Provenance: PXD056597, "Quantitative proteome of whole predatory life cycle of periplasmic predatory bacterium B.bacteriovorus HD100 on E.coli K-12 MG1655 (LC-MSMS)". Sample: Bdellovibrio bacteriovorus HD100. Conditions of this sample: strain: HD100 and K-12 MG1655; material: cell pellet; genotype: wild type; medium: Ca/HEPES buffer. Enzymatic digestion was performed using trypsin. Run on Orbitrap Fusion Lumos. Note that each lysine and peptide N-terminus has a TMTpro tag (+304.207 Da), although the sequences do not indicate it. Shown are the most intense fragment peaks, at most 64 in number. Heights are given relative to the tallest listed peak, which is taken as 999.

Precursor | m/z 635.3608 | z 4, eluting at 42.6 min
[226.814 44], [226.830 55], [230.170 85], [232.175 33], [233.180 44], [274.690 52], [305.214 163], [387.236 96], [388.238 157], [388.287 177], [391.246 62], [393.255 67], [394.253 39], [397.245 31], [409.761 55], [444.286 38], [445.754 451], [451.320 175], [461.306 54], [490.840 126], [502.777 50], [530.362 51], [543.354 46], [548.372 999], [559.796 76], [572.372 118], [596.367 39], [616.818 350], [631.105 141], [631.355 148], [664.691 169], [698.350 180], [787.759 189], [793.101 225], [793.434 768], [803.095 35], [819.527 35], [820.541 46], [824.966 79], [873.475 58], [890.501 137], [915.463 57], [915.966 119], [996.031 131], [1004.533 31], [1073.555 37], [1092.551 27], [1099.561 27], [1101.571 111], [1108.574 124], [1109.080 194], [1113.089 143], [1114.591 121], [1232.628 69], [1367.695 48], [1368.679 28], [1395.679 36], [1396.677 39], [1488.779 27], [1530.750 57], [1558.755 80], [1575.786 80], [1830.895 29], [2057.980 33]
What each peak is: y2 = 548.37 | b5^2 = 445.75 | b8^2 = 616.82 | b9^2 = 698.35 | y1 = 451.32 | intact tag = 305.21 | b4^2 = 388.24 | prec-17^4 iso1 = 631.36 | prec-17^4 = 631.11 | b5 = 890.50 | b11^2 = 996.03 | y3^2 = 490.84 | y4^2 = 572.37 | b10 = 1558.76 | y8^2 = 824.97 | b7^2 = 559.80 | b8 = 1232.63 | b5-17 = 873.48 | a10 = 1530.75 | y2^2 = 274.69 | y2-18 = 530.36 | b6^2 = 502.78 | a9 = 1367.70 | b2-17 = 543.35 | b9 iso1 = 1396.68 | b9 = 1395.68
Top hit: RVTNDNNNYYKPK
Probability correct: 99%
Chemical formula: C94[13C]21H183N25[15N]6O32
Intensity explained: 53%
Backbone bonds with an ion: 9 of 12
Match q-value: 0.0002
Protein: Tol-Pal system protein TolB (tolB, Q6MRB2)
Residues: 443-455
Measured neutral mass: 2537.414 Da